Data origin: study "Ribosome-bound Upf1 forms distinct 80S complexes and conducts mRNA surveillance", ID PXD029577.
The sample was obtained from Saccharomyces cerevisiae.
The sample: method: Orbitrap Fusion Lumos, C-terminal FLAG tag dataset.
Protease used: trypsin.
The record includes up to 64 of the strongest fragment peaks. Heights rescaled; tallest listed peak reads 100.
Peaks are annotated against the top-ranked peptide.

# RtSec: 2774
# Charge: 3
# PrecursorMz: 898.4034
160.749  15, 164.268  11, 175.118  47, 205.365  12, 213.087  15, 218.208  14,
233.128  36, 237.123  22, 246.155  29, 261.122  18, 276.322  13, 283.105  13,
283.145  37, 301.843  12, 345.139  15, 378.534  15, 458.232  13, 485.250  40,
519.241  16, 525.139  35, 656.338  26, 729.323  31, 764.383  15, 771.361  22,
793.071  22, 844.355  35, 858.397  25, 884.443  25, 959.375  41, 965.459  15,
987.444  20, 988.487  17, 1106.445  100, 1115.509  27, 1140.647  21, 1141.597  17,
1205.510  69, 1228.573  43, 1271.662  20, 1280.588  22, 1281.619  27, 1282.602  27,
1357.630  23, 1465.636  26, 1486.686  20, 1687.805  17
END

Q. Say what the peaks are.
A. y_1 +R 175.118; y_3 +FY 485.250; y_5 +ED 729.323; y_6 +D 844.355; y_7 +D 959.375; y_8 +F 1106.445; y_9 +V 1205.510; y_11 +PY 1465.636; b_6 656.338; b_7 +D 771.361; b_8 +I 884.443; b_11 +TEN 1228.573; int(PY-28) 233.128; int(PY) 261.122; int(TEN) 345.139

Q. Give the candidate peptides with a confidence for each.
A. KDNNAIDITENPYVFDDEDFYR, 0.99

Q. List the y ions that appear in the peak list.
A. y1, y3, y5, y6, y7, y8, y9 and y11.